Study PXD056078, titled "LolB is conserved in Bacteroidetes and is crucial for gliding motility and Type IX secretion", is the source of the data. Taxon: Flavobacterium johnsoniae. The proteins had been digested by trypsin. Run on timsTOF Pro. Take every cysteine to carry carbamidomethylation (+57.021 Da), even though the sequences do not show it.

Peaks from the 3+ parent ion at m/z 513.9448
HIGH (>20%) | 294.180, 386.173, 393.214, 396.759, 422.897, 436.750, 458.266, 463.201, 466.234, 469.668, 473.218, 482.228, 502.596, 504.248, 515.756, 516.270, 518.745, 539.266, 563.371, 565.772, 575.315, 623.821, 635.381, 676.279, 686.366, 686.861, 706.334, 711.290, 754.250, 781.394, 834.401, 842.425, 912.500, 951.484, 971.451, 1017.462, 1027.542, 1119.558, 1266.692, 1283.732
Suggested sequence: APSHFQHTAGLVFK
Posterior probability: 25%
Observed mass: 1538.813 Da
Ions assigned: y2 at 294.18 | y8 2+ at 436.75 | b11-NH3 2+ at 565.77 | b12 2+ at 623.82 | y12 2+ at 686.37 | b10-NH3 at 1017.46 | y11-H2O at 1266.69